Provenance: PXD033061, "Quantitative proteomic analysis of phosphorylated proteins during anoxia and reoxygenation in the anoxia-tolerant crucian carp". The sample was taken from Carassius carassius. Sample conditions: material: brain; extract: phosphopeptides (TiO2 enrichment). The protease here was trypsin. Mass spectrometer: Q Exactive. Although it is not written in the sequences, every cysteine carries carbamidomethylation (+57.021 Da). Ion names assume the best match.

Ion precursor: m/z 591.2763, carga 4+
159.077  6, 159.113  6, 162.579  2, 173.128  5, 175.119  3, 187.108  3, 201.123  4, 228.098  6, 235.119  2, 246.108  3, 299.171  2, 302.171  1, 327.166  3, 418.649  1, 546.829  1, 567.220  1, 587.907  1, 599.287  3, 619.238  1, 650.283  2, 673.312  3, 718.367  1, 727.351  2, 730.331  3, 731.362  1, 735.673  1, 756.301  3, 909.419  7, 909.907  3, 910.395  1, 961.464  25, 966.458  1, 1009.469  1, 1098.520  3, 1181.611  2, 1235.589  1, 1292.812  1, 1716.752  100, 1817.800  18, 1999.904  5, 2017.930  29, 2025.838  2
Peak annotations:
- y(1) +R, 175.119
- y(5), 599.287
- y(6) +Q, 727.351
- y(8) +PH, 961.464
- y(9) +H, 1098.520
- y(10) +H, 1235.589
- y(12)^2+ +SH, 730.331
- y(14) +PC, 1716.752
- y(15) +T, 1817.800
- y(15)^2+, 909.419
- y(17) +SL, 2017.930
- y(17)^2+, 1009.469
- y(17)^3+, 673.312
- b(2) +SA, 159.077
- b(3) +S, 246.108
- y(17)-18, 1999.904
- b(3)-18, 228.098
- b(4)-18, 327.166
- int SV-28, 159.113
- int SL-28, 173.128
- int SV, 187.108
- int SL, 201.123
- int HP, 235.119
- int SLT, 302.171
- int PCSHH, 619.238
- int PCSHHH, 756.301
Candidates: {"SASVSLTPCSHHHPHQHSAER": "99%"}
PTMs: only the fixed ones
Formula: C97H148N36O32S
Precursor mass error: -0.9 ppm
Backbone bonds with an ion: 12 of 20
Source protein: MAP7 domain-containing protein 1-like isoform X1 (LOC113119930, A0A6P6RJM3)
Position in protein: 289-309
Measured neutral mass: 2361.076 Da
Residues whose order the peaks leave open: S1-A2, S5-L6, P8-C9, S10-H11, P14-H15, H17-E20